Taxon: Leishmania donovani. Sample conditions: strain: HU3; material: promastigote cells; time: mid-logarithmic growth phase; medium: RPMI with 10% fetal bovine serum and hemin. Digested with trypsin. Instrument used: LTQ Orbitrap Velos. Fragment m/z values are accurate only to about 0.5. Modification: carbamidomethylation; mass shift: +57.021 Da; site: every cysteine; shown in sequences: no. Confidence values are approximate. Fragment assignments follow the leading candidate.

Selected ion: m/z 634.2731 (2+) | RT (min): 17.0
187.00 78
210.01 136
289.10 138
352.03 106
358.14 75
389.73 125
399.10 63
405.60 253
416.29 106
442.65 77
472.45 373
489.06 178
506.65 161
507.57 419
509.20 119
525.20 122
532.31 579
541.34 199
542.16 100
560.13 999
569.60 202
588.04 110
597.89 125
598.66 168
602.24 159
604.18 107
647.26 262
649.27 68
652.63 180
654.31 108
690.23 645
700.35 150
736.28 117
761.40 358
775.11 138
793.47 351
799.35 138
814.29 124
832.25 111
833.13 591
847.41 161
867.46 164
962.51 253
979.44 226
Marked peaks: [(289.10, "y2 +NR"), (532.31, "y5 +GAD"), (690.23, "y7 +AS"), (761.40, "y8 +A"), (832.25, "y9 +A"), (649.27, "b7"), (736.28, "b8 +S"), (793.47, "b9 +G"), (979.44, "b11 +AD"), (602.24, "y6-NH3"), (489.06, "b5-H2O"), (560.13, "b6-H2O")]
Best candidate: SSTCAAASGADNR, 99%
Modified residues: only the fixed ones | Precursor mass error: +4.5 ppm | Share of listed intensity explained: 42% | Bond coverage: 7 of 12 | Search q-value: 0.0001 | Precursor neutral mass: 1266.532 Da | Residues whose order the peaks leave open: S1-C4, A10-D11, N12-R13